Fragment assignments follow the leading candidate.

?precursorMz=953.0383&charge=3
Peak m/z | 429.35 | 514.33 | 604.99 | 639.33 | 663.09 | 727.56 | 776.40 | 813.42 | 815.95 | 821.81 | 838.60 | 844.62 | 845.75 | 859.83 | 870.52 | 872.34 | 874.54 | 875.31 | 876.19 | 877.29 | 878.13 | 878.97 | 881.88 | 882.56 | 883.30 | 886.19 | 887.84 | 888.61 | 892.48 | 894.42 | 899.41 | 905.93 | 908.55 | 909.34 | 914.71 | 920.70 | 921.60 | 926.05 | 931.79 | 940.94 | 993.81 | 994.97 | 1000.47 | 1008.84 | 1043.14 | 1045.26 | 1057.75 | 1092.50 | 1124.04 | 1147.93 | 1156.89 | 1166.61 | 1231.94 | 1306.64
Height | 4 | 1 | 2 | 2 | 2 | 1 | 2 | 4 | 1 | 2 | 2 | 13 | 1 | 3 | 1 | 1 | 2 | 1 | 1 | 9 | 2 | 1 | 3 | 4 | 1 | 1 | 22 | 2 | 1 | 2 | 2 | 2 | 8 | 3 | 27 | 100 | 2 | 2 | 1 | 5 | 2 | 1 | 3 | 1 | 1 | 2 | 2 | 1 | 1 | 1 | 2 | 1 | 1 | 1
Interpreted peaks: y4 429.35, y6 +PL 639.33, y8 +SS 813.42, y17(2+) 1000.47, y22(3+) 877.29, y22-H3PO4(3+) 844.62, b13-H3PO4(2+) 776.40, b15-H3PO4(2+) 908.55, p-H3PO4(3+) 920.70
Assignment: LDS(+79.97)SEMDHS(+79.97)ENEDYTMSSPLPGKK
Certainty: long shot, 30%
Could also be: LDSS(+79.97)EMDHS(+79.97)ENEDYTMSSPLPGKK (long shot, 20%); LDS(+79.97)SEMDHSENEDYTMSS(+79.97)PLPGKK (long shot, 10%); LDSS(+79.97)EMDHSENEDYTMSS(+79.97)PLPGKK (long shot, 10%)
Observed mass: 2856.093 Da

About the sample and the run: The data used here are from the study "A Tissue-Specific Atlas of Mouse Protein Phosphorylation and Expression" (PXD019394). In terms of species, the sample is from Mus musculus. Sample details: run type: fraction series; material: testis; extract: phosphopeptides, SCX-IMAC enrichment; fraction: 8. The protein sample was treated with trypsin for digestion. Instrument: LTQ Orbitrap, CID. Fragment masses are of low resolution, good to about 0.5 m/z.